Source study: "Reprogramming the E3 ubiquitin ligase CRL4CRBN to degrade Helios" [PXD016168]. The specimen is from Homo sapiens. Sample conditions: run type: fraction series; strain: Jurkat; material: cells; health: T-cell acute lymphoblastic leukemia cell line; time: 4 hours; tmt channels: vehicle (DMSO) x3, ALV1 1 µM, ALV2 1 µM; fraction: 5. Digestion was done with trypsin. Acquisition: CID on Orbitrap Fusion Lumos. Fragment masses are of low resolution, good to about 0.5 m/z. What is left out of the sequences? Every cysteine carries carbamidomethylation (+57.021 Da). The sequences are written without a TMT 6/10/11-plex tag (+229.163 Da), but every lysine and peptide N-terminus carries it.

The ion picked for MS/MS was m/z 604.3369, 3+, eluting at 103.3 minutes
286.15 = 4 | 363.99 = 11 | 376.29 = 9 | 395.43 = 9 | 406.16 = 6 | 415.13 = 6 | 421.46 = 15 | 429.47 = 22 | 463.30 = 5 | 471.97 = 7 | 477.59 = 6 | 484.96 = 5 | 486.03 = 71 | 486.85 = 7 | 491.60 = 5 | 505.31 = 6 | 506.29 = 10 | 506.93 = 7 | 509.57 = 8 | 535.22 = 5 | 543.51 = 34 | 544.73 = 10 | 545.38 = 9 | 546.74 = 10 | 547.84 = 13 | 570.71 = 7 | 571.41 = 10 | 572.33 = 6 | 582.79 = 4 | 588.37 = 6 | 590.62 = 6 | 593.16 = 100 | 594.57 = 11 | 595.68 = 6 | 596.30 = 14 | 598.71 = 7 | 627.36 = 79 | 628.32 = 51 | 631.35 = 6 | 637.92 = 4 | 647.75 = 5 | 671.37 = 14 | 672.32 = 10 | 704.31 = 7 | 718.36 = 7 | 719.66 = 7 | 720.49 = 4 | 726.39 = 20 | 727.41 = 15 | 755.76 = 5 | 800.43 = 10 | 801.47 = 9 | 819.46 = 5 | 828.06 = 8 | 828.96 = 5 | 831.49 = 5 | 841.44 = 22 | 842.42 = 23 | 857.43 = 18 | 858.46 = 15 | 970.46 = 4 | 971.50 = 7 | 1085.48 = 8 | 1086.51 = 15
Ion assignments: 363.99 is y5++; 376.29 is y1; 421.46 is y6++; 429.47 is b7++; 486.03 is b8++; 506.29 is y8++; 543.51 is b9++; 570.71 is y9++; 593.16 is b10++; 627.36 is y4; 671.37 is b5; 718.36 is b13++; 726.39 is y5; 800.43 is b6; 841.44 is y6; 857.43 is b7; 970.46 is b8; 1085.48 is b9
Proposed peptide: ADGVVEGIDVN[Ammonia-loss]GPK
Probability: 0.70
Close rivals: -